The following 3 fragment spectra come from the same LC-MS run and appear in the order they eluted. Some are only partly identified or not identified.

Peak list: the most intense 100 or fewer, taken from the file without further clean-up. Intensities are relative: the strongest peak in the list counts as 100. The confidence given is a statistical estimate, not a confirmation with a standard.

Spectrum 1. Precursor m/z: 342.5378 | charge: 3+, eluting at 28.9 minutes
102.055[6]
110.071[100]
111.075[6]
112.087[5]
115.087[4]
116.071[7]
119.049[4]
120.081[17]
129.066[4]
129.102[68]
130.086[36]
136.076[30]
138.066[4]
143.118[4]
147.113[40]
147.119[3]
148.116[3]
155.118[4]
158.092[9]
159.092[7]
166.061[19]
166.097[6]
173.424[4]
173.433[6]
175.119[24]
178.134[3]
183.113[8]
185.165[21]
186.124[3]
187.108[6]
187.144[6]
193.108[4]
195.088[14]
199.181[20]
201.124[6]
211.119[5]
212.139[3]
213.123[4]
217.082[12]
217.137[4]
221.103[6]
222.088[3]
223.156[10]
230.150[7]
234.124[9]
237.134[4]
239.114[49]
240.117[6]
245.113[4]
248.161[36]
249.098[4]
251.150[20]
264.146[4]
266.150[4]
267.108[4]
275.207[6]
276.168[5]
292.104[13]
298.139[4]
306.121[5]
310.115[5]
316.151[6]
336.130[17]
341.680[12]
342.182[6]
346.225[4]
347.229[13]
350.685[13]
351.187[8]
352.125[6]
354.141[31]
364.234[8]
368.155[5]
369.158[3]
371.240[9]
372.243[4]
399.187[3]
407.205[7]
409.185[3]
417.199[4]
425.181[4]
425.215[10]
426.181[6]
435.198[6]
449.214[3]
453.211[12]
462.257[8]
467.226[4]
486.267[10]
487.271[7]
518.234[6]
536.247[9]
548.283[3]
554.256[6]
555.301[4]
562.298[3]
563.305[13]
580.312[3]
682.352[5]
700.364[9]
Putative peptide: unknown

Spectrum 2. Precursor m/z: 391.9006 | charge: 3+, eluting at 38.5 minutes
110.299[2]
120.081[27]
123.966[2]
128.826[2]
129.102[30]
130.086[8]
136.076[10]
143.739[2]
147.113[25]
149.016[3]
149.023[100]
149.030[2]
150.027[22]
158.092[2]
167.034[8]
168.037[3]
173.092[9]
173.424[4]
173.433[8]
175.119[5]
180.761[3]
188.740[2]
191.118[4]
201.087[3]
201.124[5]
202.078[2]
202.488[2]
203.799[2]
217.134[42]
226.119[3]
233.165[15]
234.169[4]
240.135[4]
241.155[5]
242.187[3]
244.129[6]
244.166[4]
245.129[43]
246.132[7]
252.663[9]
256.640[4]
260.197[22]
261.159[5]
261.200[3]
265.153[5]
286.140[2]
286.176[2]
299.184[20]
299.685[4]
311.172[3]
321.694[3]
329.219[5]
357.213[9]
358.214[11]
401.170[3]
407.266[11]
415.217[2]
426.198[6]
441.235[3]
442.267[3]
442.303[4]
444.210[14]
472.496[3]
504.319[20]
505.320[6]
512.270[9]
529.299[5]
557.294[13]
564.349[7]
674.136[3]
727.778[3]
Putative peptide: AEKDLLPFIK
Confidence: high
Chemical formula: C56H92N12O15
Explained intensity: 36%
Taxon: Beta vulgaris
Peaks accounted for:
ion	m/z
imm F	120.081
y(1)-H2O+	129.102
y(1)-NH3+	130.086
y(1)+	147.113
a(2)+	173.092
b(2)+	201.087
y(2)-H2O+	242.187
y(4)++	252.663
y(2)+	260.197
y(2)+ M+1	261.200
b(3)-H2O+	311.172
int(KDL)	357.213
int(LPF)	358.214
y(3)+	407.266
b(4)-H2O+	426.198
b(4)+	444.210
y(4)+	504.319
y(4)+ M+1	505.320
a(5)+	529.299
b(5)+	557.294

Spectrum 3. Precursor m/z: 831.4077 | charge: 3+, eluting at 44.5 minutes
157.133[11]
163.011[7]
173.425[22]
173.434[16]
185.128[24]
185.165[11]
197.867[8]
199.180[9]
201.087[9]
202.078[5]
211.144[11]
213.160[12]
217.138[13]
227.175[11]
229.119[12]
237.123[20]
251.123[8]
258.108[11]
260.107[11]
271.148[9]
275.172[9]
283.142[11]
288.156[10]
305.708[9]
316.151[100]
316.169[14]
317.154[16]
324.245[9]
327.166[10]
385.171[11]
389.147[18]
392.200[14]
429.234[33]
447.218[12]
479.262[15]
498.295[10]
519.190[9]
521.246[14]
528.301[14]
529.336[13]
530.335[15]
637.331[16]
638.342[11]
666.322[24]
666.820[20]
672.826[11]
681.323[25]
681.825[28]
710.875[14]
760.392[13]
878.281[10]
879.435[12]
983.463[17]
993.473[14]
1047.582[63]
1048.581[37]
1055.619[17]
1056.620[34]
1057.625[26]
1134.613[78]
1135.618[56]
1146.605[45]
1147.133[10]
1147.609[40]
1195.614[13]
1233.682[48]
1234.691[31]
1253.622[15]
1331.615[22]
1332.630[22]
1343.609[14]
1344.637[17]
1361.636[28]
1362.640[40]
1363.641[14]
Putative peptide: unidentified

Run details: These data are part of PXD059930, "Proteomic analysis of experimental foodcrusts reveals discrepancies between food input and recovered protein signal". Foodcrust extracted in 6 M GuHCl, reduced/alkylated (TCEP/CAA), SP3 bead clean-up, trypsin digestion, C18 ZipTip desalting; nanoLC C18 on Orbitrap Fusion, positive mode DDA top12, HCD. The protein sample was treated with trypsin for digestion. Mass spectrometer: Orbitrap Fusion. Fragmentation method: HCD.